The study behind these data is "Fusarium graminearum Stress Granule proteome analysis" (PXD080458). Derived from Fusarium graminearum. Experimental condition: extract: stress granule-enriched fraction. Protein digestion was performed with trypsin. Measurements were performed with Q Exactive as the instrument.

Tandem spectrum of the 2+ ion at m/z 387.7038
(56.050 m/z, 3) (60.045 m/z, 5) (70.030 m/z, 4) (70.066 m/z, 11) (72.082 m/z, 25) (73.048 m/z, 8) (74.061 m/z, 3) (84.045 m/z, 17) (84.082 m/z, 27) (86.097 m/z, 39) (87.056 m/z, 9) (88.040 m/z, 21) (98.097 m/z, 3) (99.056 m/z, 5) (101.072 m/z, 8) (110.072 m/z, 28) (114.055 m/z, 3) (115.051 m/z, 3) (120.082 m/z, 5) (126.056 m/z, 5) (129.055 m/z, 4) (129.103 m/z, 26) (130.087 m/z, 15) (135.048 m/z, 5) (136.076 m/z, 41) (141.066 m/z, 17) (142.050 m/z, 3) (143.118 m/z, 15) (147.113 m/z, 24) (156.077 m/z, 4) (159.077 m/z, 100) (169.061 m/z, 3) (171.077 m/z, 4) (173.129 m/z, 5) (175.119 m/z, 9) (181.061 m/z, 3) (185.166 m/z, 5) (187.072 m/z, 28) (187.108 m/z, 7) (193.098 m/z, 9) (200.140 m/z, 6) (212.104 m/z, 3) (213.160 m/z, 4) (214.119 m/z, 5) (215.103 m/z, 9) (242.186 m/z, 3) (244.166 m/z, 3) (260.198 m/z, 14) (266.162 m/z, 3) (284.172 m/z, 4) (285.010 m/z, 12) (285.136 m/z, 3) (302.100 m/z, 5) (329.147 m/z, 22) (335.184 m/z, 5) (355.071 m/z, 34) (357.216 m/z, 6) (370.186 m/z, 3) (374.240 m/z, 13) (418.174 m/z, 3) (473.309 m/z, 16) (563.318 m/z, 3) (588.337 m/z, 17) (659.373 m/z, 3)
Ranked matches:
1. DADVNLK: 99%
PTMs: none
Precursor mass error: +1.4 ppm
Matched intensity: 58%
Bond coverage: 6 of 6
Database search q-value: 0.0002
Protein: Uncharacterized protein (FUG_LOCUS580614, A0A2H3FU75)
Residues whose order the peaks leave open: none
Annotated peaks: 72.08 is immonium V | 84.08 is immonium K-NH3 | 86.10 is immonium L/I | 87.06 is immonium N | 88.04 is a1 | 129.10 is y1-H2O | 130.09 is y1-NH3 | 147.11 is y1 | 159.08 is a2 | 169.06 is b2-H2O | 187.07 is b2 | 187.11 is internal DV-CO | 214.12 is internal VN | 215.10 is internal DV | 242.19 is y2-H2O | 260.20 is y2 | 302.10 is b3 | 329.15 is internal DVN | 357.22 is y3-NH3 | 374.24 is y3 | 473.31 is y4 | 588.34 is y5 | 659.37 is y6